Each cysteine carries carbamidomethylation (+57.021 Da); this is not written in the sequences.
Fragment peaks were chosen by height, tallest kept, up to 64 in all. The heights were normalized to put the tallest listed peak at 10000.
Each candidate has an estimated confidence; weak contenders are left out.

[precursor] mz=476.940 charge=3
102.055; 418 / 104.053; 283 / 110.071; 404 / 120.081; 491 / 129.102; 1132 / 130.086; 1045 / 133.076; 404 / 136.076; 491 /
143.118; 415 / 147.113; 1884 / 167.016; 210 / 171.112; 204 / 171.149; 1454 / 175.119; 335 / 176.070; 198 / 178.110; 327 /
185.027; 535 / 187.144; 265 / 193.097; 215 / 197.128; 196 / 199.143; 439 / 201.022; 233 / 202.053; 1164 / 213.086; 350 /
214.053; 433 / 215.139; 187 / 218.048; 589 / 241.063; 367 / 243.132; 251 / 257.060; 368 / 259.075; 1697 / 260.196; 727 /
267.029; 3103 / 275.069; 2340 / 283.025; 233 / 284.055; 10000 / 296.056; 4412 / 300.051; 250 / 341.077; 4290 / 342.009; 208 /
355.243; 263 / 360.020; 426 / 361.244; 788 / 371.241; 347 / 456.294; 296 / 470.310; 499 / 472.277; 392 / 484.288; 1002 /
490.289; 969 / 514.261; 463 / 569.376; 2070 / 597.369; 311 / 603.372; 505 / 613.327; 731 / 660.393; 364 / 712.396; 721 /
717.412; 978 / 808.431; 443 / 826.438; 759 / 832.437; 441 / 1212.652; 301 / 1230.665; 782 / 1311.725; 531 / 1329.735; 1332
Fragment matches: y1+ +K = 147.11; y2+ +I = 260.20; y3+ +T = 361.24; y4+ +E = 490.29; y5+ +L = 603.37; y6+ +G = 660.39; y7+ +G = 717.41; y8+ +D = 832.44; y11+ +REI = 1230.67; y12+ +V = 1329.74; b2+ +VV = 199.14; b3+ +R = 355.24; b4+ +E = 484.29; b5+ +I = 597.37; b6+ +D = 712.40; b8+ +GG = 826.44; y1-H2O+ = 129.10; y1-NH3+ = 130.09; y4-H2O+ = 472.28; y11-H2O+ = 1212.65; y12-H2O+ = 1311.73; b8-H2O+ = 808.43; a2+ = 171.15; a4+ = 456.29; a5+ = 569.38; int. REID = 514.26; imm E = 102.06
Putative peptide: VVREIDGGLETIK (0.99)
Formula: C62H109N17O21; Order not fixed by the main ion series: none

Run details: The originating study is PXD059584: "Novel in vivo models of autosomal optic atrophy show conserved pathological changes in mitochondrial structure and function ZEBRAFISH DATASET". Origin (species): Danio rerio. The sample: material: larval heads. The peptides come from proteins digested with trypsin. Analysis was carried out on Q Exactive. Processing: isotope clusters collapsed and converted to charge 1; other peaks left as measured.